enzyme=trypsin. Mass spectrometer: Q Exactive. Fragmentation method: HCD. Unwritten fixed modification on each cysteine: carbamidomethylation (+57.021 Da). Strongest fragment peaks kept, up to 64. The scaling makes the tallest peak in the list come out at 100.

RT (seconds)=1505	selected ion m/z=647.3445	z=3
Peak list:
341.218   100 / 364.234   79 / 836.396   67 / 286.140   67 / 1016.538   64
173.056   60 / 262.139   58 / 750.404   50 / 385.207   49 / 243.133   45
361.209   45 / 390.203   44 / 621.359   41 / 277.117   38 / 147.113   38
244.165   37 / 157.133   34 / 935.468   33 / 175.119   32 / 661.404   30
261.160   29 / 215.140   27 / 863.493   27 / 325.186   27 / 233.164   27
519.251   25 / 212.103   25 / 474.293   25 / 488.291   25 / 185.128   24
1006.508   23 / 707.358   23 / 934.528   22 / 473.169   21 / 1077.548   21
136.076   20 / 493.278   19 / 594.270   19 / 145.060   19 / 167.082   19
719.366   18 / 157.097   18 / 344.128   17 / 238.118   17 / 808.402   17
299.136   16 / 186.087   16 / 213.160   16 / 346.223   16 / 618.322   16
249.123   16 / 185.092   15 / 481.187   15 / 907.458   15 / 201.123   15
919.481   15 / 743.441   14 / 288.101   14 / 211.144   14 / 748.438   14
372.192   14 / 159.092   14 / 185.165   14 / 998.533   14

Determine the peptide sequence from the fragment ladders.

The precursor ion at m/z 647.3445 carries charge 3+, so its neutral mass is 1939.012 Da.

From a start of water plus a proton (19.018), the y ions read from the C-terminal end:
y1 147.113: +128.095 = K
y2 262.139: +115.026 = D
y3 361.209: +99.070 = V
y4 474.293: +113.084 = L/I
y5 621.359: +147.066 = F
y6 750.404: +129.045 = E
y7 863.493: +113.089 = L/I
y8 934.528: +71.035 = A
The last y ion falls 1005.49 short of MH+, which corresponds to an open gap

b-ion series, N-terminus onward, starting at 1.007 (a proton):
b(n) 364.234: +363.227 = an open gap
b(n) 707.358: +343.124 = an open gap
b(n) 836.396: +129.038 = E
b(n) 935.468: +99.072 = V
b(n) 1006.508: +71.040 = A
b(n) 1077.548: +71.040 = A

Result: [gap 363.227][gap 343.124]EVAALEFLVDK, incomplete where a mass is shown. L is written for L/I.

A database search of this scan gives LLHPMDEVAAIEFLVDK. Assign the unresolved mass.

363.227: LLH, 363.227 by calculation
343.124: PMD, 343.120 by calculation
Peptide mass: 1939.012 Da (calculated).

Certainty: near certain
Ions assigned: 147.113 y1; 262.139 y2; 344.128 internal PMD; 346.223 b3-18; 361.209 y3; 364.234 b3; 372.192 internal IEF-18; 385.207 internal AAIE; 390.203 internal IEF; 473.169 internal PMDE; 474.293 y4; 481.187 internal HPMD; 621.359 y5; 707.358 b6; 750.404 y6; 808.402 a7; 836.396 b7; 863.493 y7; 934.528 y8; 935.468 b8; 1006.508 b9; 1077.548 b10